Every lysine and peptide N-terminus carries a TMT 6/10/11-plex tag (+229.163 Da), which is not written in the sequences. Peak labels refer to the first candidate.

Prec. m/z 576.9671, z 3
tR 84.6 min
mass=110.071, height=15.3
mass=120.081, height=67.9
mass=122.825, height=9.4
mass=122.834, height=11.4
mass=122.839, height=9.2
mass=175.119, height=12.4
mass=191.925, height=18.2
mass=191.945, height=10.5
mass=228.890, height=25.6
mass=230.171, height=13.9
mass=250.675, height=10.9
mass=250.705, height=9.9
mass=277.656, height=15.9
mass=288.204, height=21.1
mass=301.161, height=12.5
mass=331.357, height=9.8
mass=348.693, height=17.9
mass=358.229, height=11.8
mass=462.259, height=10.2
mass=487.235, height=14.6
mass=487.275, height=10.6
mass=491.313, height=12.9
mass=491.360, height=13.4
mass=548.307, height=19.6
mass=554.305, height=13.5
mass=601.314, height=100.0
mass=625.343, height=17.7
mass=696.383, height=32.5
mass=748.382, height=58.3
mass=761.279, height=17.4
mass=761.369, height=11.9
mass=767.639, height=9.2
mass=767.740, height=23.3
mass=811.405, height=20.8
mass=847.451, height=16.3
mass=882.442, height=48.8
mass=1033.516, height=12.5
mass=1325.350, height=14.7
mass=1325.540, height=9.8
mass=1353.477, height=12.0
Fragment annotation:
  175.119 y1
  288.204 y2
  554.305 y4
  277.656 y4(2+)
  625.343 y5
  696.383 y6
  348.693 y6(2+)
  811.405 y7
  882.442 y8
  358.229 b1
  601.314 b3
  748.382 b4
  847.451 b5
  1033.516 b7
  110.071 immonium H
  120.081 immonium F
  230.171 cleaved tag
Proposed sequence: QQDFVADAAHELR
Match confidence: 0.99
Modified residues: only the fixed ones | Calculated monoisotopic mass: 1727.8794 Da | Error: +0.0 ppm | Intensity explained: 62% | Bonds covered: 10 of 12 | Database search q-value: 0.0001 | Order taken from the database: Q2-D3, H10-E11

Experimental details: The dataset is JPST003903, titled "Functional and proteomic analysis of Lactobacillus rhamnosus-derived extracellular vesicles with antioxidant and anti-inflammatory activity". Sample organism: Lacticaseibacillus rhamnosus. Recorded for this sample: strain: BS-Pro-8 (KCTC 15876BP); material: bacterial vesicles (extracellular vesicles and cell-derived vesicles, pooled); method: TMT 6-plex, nano-LC C18, Orbitrap Exploris 480; tmt channels: extracellular vesicles and cell-derived vesicles. The enzyme used for digestion was trypsin. Tandem mass spectra were obtained by HCD.